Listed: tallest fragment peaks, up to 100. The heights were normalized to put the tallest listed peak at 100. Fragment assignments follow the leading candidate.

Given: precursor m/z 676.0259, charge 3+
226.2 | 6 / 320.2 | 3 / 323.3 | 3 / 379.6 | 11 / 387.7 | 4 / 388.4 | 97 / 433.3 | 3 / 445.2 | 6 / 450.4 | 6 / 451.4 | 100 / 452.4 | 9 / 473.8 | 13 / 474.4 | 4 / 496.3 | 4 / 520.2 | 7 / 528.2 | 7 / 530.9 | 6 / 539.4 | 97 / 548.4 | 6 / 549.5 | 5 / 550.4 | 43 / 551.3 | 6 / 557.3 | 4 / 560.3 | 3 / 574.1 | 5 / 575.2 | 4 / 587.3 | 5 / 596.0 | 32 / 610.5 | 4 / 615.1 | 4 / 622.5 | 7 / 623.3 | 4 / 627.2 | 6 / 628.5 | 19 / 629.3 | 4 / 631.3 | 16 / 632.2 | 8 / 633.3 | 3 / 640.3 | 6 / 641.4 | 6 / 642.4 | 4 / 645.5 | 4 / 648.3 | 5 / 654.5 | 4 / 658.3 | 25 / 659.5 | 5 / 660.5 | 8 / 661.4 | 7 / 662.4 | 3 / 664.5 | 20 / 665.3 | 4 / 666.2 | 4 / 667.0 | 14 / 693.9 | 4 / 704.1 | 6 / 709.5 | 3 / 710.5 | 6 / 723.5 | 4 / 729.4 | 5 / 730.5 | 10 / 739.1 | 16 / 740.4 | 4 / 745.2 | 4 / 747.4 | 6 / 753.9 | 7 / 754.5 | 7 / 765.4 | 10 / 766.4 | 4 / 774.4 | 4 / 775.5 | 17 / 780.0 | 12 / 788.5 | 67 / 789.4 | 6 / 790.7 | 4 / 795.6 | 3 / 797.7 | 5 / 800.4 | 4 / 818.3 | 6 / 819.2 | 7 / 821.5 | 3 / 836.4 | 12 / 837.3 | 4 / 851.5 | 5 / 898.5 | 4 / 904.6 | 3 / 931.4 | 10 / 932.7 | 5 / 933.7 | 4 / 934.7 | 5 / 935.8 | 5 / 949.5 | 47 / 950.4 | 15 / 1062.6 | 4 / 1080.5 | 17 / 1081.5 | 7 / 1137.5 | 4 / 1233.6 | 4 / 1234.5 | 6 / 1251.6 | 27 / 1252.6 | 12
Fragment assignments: 320.2 -> b3, 388.4 -> y4++, 433.3 -> b4, 451.4 -> y1, 452.4 -> y1 iso1, 473.8 -> y6++, 520.2 -> b5, 539.4 -> y7++, 550.4 -> y2, 551.3 -> y2 iso1, 596.0 -> y8++, 631.3 -> y9++, 660.5 -> y3-H2O, 710.5 -> y11++, 739.1 -> b15++, 765.4 -> b8, 766.4 -> b8 iso1, 775.5 -> y4, 788.5 -> b16++, 836.4 -> b9, 837.3 -> b9 iso1, 949.5 -> b10, 950.4 -> b10 iso1, 1080.5 -> b11, 1081.5 -> b11 iso1, 1137.5 -> b12, 1233.6 -> b13-H2O, 1251.6 -> b13, 1252.6 -> b13 iso1
Peptide candidates: {"FGDLSSASAIMGNPQVK(tmtpro)": "very high, 99%"}
Mods: a TMTpro tag on K17 | Chemical formula: C82[13C]7H145N21[15N]2O28S | Error: +1.6 ppm | Bonds covered: 12 of 16 | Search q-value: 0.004 | Protein match: Hemoglobin subunit beta-2 (P11517) | Location: 46-62 | Organism: Rattus norvegicus

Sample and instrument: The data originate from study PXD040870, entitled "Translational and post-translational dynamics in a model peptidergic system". Source organism: Rattus norvegicus. The sample: strain: Sprague Dawley; material: supraoptic nucleus (neuronal cell bodies); group: treatments mixed within TMT plex: control and 48 h water deprivation; fraction: 13. Digest: trypsin. Tandem mass spectra were obtained on Orbitrap Fusion Lumos by means of CID fragmentation. Fragments were measured at unit resolution, so match them within 0.5 m/z.